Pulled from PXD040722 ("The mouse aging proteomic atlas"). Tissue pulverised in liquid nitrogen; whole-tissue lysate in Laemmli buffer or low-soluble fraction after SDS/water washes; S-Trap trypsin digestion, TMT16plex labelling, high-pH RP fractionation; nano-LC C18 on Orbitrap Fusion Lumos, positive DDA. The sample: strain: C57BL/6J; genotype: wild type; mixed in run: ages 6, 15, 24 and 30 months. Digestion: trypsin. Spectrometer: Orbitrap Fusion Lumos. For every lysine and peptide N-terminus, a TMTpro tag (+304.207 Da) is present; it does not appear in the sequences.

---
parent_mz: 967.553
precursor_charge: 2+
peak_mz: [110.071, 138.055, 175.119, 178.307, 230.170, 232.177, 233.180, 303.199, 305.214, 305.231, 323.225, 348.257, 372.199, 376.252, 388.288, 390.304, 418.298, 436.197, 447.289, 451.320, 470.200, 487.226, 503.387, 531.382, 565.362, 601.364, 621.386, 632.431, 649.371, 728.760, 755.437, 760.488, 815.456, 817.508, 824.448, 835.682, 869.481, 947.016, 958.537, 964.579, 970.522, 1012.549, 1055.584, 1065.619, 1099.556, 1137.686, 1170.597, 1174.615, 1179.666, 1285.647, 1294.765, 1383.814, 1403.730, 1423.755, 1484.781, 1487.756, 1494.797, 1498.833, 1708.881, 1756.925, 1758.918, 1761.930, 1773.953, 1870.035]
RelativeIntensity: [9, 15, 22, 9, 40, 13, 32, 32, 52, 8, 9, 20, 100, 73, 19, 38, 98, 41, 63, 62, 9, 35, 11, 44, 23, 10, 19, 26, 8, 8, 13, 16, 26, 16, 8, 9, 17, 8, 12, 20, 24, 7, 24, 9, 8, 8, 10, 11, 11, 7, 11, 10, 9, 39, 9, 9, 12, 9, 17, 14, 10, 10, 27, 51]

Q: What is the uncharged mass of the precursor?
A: Multiplying (m/z − 1.00728) by 2 gives a neutral mass of 1933.091 Da.

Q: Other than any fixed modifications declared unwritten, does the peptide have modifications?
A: Yes, it has oxidation to kynurenine on W9.

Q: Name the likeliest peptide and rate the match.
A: {"LLTQGFTNW[Trp->Kynurenin]NK": "probable"}

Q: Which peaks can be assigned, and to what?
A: 451.320: y1; 565.362: y2; 755.437: y3; 869.481: y4; 970.522: y5; 1174.615: y7; 1403.730: y9; 418.298: b1; 531.382: b2; 632.431: b3; 760.488: b4; 817.508: b5; 964.579: b6; 1065.619: b7; 1179.666: b8; 1285.647: y8-NH3; 390.304: a1; 503.387: a2; 958.537: precursor-H2O++; 305.214: whole tag

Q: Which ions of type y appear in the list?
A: y1, y2, y3, y4, y5, y7 and y9.

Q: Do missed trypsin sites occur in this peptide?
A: Zero.

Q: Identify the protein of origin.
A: SWI/SNF-related matrix-associated actin-dependent regulator of chromatin subfamily A member 5 (Smarca5, Q91ZW3), residues 836 to 846.

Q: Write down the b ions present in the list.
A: b1, b2, b3, b4, b5, b6, b7 and b8.